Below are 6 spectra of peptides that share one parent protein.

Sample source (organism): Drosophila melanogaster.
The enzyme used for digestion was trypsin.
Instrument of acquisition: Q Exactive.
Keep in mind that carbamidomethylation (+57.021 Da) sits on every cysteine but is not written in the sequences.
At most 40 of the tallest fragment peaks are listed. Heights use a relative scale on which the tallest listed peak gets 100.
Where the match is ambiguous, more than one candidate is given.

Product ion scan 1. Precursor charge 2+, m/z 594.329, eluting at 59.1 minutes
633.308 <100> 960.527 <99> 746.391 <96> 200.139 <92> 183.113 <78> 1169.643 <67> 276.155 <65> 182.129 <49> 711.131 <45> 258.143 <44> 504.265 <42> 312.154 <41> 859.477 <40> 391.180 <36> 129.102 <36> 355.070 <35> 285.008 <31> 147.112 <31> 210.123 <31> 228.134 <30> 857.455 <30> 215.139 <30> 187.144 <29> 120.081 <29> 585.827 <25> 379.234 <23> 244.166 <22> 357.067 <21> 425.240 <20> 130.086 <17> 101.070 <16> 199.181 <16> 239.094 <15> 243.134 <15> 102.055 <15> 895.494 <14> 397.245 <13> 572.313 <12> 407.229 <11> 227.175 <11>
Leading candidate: QVTLIEIDEK (very high)
Fragment ions:
m/z 101.07: a1
m/z 102.06: E immonium
m/z 129.10: y1-H2O
m/z 130.09: y1-NH3
m/z 147.11: y1
m/z 187.14: int(TL-CO)
m/z 199.18: int(LI-CO)
m/z 200.14: a2
m/z 210.12: b2-H2O
m/z 215.14: int(TL)
m/z 227.18: int(LI)
m/z 228.13: b2
m/z 243.13: int(IE)
m/z 258.14: y2-H2O
m/z 276.16: y2
m/z 312.15: b3-NH3
m/z 391.18: y3
m/z 425.24: b4-NH3
m/z 504.27: y4
m/z 633.31: y5
m/z 746.39: y6
m/z 859.48: y7
m/z 960.53: y8

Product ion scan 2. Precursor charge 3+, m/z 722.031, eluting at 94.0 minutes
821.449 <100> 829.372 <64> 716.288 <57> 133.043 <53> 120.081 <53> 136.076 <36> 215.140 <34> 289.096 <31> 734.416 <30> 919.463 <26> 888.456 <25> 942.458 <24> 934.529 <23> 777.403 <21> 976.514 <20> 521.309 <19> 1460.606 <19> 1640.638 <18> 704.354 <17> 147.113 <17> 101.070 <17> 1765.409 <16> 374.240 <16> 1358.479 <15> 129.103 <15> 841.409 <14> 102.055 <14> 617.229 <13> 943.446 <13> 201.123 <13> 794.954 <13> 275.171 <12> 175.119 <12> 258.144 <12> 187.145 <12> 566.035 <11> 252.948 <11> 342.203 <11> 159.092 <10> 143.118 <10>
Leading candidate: DPEM(ox)QVLLCQISNVFVQK (very high)
Fragment ions:
m/z 101.07: Q immonium
m/z 102.06: E immonium
m/z 120.08: F immonium
m/z 129.10: y1-H2O
m/z 133.04: C(cam) immonium
m/z 147.11: y1
m/z 201.12: int(IS)
m/z 258.14: y2-NH3
m/z 275.17: y2
m/z 289.10: int(CQ)
m/z 374.24: y3
m/z 521.31: y4
m/z 617.23: b5
m/z 716.29: b6
m/z 734.42: y6
m/z 821.45: y7
m/z 829.37: b7
m/z 934.53: y8
m/z 942.46: b8
m/z 976.51: y16^2

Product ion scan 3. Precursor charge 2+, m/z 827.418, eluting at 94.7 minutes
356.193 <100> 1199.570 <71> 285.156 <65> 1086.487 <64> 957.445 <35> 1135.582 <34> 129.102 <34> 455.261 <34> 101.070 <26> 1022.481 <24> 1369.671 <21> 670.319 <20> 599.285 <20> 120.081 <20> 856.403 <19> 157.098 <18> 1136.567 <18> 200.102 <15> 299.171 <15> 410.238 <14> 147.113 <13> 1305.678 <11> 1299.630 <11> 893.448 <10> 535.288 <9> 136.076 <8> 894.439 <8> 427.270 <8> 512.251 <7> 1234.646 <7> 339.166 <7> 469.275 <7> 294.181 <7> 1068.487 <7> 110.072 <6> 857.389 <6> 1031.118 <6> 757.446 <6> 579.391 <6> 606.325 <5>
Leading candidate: GVQAVIETWASM(ox)AFK (very high)
Fragment ions:
m/z 101.07: Q immonium
m/z 120.08: F immonium
m/z 129.10: a2
m/z 147.11: y1
m/z 157.10: b2
m/z 200.10: int(QA)
m/z 285.16: b3
m/z 294.18: y2
m/z 299.17: int(VQA)
m/z 339.17: b4-NH3
m/z 356.19: b4
m/z 455.26: b5
m/z 512.25: y4
m/z 535.29: y5-CH4SO
m/z 599.29: y5
m/z 606.33: y6-CH4SO
m/z 670.32: y6
m/z 856.40: y7
m/z 893.45: y8-CH4SO
m/z 957.45: y8
m/z 1068.49: y9-H2O
m/z 1086.49: y9
m/z 1135.58: y10-CH4SO
m/z 1199.57: y10
m/z 1234.65: y11-CH4SO
m/z 1305.68: y12-CH4SO
m/z 1369.67: y12

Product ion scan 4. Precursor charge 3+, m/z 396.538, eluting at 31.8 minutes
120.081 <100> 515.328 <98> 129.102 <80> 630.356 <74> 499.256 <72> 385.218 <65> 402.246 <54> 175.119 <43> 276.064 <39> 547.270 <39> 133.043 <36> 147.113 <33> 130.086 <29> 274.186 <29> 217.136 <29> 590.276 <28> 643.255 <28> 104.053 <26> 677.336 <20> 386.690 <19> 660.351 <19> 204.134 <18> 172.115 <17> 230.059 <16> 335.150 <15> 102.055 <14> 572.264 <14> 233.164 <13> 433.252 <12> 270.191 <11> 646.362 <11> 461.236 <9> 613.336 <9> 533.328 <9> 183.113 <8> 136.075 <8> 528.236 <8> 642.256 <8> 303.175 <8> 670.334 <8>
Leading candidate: RLDNVENEAK (very high)
Fragment ions:
m/z 102.06: E immonium
m/z 129.10: y1-H2O
m/z 130.09: y1-NH3
m/z 147.11: y1
m/z 270.19: b2
m/z 385.22: b3
m/z 461.24: y4
m/z 499.26: b4
m/z 572.26: y5-H2O
m/z 590.28: y5

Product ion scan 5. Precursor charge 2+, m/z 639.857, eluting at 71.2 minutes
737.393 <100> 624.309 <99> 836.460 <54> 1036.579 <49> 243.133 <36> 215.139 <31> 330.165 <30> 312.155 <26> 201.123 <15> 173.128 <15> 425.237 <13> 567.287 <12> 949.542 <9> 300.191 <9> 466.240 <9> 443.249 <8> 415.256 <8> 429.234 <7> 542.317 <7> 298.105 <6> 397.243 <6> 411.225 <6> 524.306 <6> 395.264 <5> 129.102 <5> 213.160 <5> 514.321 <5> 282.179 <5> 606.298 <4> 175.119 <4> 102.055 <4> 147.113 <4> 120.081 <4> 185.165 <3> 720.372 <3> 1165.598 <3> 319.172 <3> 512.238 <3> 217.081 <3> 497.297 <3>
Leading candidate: LESLVLGTFSGR (very high)
Fragment ions:
m/z 102.06: E immonium
m/z 120.08: F immonium
m/z 173.13: int(SL-CO)
m/z 175.12: y1
m/z 185.17: int(LV-CO)
m/z 201.12: int(SL)
m/z 213.16: int(LV)
m/z 215.14: a2
m/z 217.08: int(ES)
m/z 243.13: b2
m/z 282.18: int(SLV-H2O)
m/z 300.19: int(SLV)
m/z 312.16: b3-H2O
m/z 319.17: y3
m/z 330.17: b3
m/z 415.26: a4
m/z 425.24: b4-H2O
m/z 429.23: int(ESLV)
m/z 443.25: b4
m/z 466.24: y4
m/z 514.32: a5
m/z 524.31: b5-H2O
m/z 542.32: b5
m/z 567.29: y5
m/z 606.30: y6-H2O
m/z 624.31: y6
m/z 720.37: y7-NH3
m/z 737.39: y7
m/z 836.46: y8
m/z 949.54: y9
m/z 1036.58: y10

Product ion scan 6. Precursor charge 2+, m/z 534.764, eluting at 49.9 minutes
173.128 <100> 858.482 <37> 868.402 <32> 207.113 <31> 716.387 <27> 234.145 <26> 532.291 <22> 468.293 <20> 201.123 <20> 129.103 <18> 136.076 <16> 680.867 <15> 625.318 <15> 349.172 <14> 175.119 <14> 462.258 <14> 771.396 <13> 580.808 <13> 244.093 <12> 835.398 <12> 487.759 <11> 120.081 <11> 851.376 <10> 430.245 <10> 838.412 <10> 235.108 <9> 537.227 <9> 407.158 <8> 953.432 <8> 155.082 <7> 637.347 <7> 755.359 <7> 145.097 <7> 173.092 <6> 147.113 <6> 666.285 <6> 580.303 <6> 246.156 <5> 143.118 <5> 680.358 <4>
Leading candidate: SLNEYLDSK (very high)
Fragment ions:
m/z 129.10: y1-H2O
m/z 136.08: Y immonium
m/z 147.11: y1
m/z 173.13: a2
m/z 201.12: b2
m/z 234.15: y2
m/z 244.09: int(NE)
m/z 349.17: y3
m/z 407.16: int(NEY)
m/z 462.26: y4
m/z 625.32: y5
m/z 851.38: y7-NH3
m/z 868.40: y7

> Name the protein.
Dynein-1, subspecies f (Dhc98D, Q9VAV5).